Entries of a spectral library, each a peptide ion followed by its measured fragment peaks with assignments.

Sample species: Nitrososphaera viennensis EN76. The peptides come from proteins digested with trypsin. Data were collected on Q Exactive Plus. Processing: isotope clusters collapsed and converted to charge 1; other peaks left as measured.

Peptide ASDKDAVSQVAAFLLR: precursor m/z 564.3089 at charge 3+
120.081=0.106 <imm F>, 143.451=0.042, 159.076=0.044 <b(2)>, 175.119=0.095 <y(1)>, 185.164=0.091
200.436=0.039, 209.345=0.037, 216.098=0.049 <internal-SQ>, 223.605=0.050, 268.350=0.041
288.203=0.071 <y(2)>, 290.150=0.074 <internal-AAF>, 292.688=0.039, 401.288=0.051 <y(3)>, 409.245=0.045
548.352=0.383 <y(4)>, 588.261=0.125 <b(6)>, 619.394=0.556 <y(5)>, 640.268=0.048, 648.910=0.042
670.729=0.045, 690.431=1.000 <y(6)>, 749.720=0.043, 789.497=0.273 <y(7)>, 902.423=0.344 <b(9)>
Reliability: 99%

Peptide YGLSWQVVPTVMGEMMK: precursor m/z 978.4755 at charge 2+
136.077=0.035 <imm Y>, 147.112=0.034 <y(1)>, 159.092=0.113 <imm W>, 194.031=0.014, 201.124=0.015 <internal-LS>
221.092=0.089 <b(2)>, 223.134=0.043, 228.133=0.016 <internal-QV>, 246.125=0.029 <internal-SW-CO>, 258.143=0.016 <internal-GLS>
274.119=0.058 <internal-SW>, 280.165=0.016, 298.118=0.033, 314.150=0.015, 315.145=0.110 <internal-WQ>
374.775=0.016, 402.179=0.072 <internal-SWQ>, 403.198=0.033 <b(4)-H2O>, 409.195=0.053 <y(3)>, 414.213=0.030 <internal-WQV>
421.209=0.055 <b(4)>, 441.267=0.016, 476.195=0.062, 501.246=0.052 <internal-SWQV>, 516.176=0.048
554.859=0.015, 579.298=0.039, 595.256=0.104 <y(5)>, 597.269=0.016, 615.278=0.024 <internal-PTVMGE>
632.283=0.018, 717.337=0.020 <b(6)-H2O>, 726.300=0.131 <y(6)>, 746.314=0.057, 1023.468=1.000 <y(9)>
1025.456=0.076, 1040.126=0.019, 1122.536=0.434 <y(10)>, 1124.522=0.021, 1221.604=0.256 <y(11)>
1332.641=0.086 <y(12)-NH3>, 1349.660=0.080 <y(12)>
Reliability: 99%

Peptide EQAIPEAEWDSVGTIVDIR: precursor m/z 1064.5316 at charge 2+
157.134=0.025, 175.119=0.020 <y(1)>, 199.107=0.010 <internal-PE-CO>, 227.102=0.042 <internal-PE>, 228.098=0.012
240.098=0.162 <b(2)-H2O>, 258.108=0.125 <b(2)>, 283.140=0.036, 288.203=0.248 <y(2)>, 298.141=0.034 <internal-PEA>
311.135=0.382 <b(3)-H2O>, 329.146=0.383 <b(3)>, 341.181=0.011, 396.225=0.066, 414.235=0.039 <a(4)>
424.219=0.015 <b(4)-H2O>, 427.183=0.047 <internal-PEAE>, 442.230=0.030 <b(4)>, 502.300=0.012 <y(4)>, 615.383=0.022 <y(5)>
728.290=0.024 <internal-PEAEWD>, 773.454=0.079 <y(7)>, 959.556=0.098 <y(9)>, 1074.573=0.033 <y(10)>, 1075.591=0.018
1260.661=0.051 <y(11)>, 1261.642=0.033, 1389.698=0.044 <y(12)>, 1399.639=0.029, 1460.739=0.059 <y(13)>
1668.815=0.019 <y(15)-H2O>, 1686.837=1.000 <y(15)>
Reliability: 99%

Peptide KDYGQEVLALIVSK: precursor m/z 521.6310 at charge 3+
129.102=0.216 <y(1)-H2O>, 130.050=0.033, 136.075=0.078 <imm Y>, 141.198=0.016, 147.113=0.133 <y(1)>
149.045=0.359, 150.044=0.038, 151.042=0.086, 157.134=0.132 <internal-LA-CO>, 167.055=0.204
168.056=0.028, 169.052=0.032, 172.428=0.015, 183.113=0.030, 185.129=0.156 <internal-LA>
185.165=0.099 <internal-VL-CO>, 186.089=0.018 <internal-GQ>, 199.181=0.058 <internal-LI-CO>, 201.123=0.032, 213.159=0.045 <internal-VL>
216.135=0.076 <a(2)>, 221.086=0.028, 223.063=0.051, 223.190=0.030, 225.062=0.020
227.175=0.045 <internal-LI>, 234.145=0.443 <y(2)>, 239.095=0.058, 241.082=0.063, 244.129=0.049 <b(2)>
281.050=0.248, 283.049=0.178, 296.639=0.029 <b(5)++>, 298.103=0.036, 298.212=0.508 <internal-LAL>
299.061=0.823, 301.059=0.964, 333.213=0.412 <y(3)>, 344.977=0.042, 345.976=0.041
346.974=0.187, 355.162=0.035, 359.027=0.029, 360.031=0.033, 361.028=0.135
383.302=0.033, 397.282=0.185 <internal-VLAL>, 407.193=0.076 <b(3)>, 411.297=0.090 <internal-LALI>, 415.038=0.022
416.041=0.032, 417.034=0.407, 446.297=0.324 <y(4)>, 464.216=0.072 <b(4)>, 478.191=0.029 <internal-YGQE>
481.241=0.129, 510.363=0.054, 559.380=0.416 <y(5)>, 575.246=0.071 <b(5)-NH3>, 592.273=0.237 <b(5)>
630.419=0.847 <y(6)>, 693.320=0.029 <a(6)>, 703.304=0.098 <b(6)-H2O>, 704.294=0.095 <b(6)-NH3>, 721.316=1.000 <b(6)>
743.502=0.694 <y(7)>, 786.396=0.017, 792.389=0.023 <a(7)>, 802.374=0.023 <b(7)-H2O>, 803.363=0.058 <b(7)-NH3>
820.384=0.581 <b(7)>, 842.570=0.035 <y(8)>, 933.452=0.036, 1004.502=0.110 <b(9)>
Reliability: 99%

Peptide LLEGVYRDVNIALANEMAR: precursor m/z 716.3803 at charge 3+
157.134=0.036 <internal-IA-CO>, 175.119=0.112 <y(1)>, 185.129=0.037 <internal-IA>, 199.180=0.750 <a(2)>, 200.139=0.021 <internal-NI-CO>
210.978=0.013, 215.139=0.021 <internal-LE-CO>, 223.122=0.036, 227.176=0.358 <b(2)>, 228.136=0.021 <internal-NI>
243.135=0.037 <internal-LE>, 246.157=0.021 <y(2)>, 309.652=0.017, 377.197=0.050 <y(3)>, 434.688=0.023
506.241=0.032 <y(4)>, 523.767=0.017, 580.310=0.028 <b(10)++>, 620.283=0.314 <y(5)>, 622.851=0.029
640.327=0.015, 648.311=0.016, 674.294=0.030 <y(6)-NH3>, 691.318=0.565 <y(6)>, 804.401=0.746 <y(7)>
819.423=0.026, 867.970=0.028, 868.446=0.031, 875.441=0.659 <y(8)>, 917.484=0.022
933.446=0.151, 946.506=0.033 <b(8)>, 951.984=0.034 <y(17)-H2O++>, 988.520=0.035 <y(9)>, 1017.539=0.040
1018.510=0.020, 1045.570=0.034 <b(9)>, 1046.549=0.075, 1117.561=0.068, 1159.612=0.498 <b(10)>
1202.632=0.018, 1230.647=0.018, 1231.639=0.026, 1296.417=0.020, 1343.719=0.050
1583.912=0.018, 1635.816=0.177 <y(14)>, 1791.916=0.510 <y(16)>, 1903.946=0.138 <y(17)-NH3>, 1920.962=1.000 <y(17)>
Reliability: 99%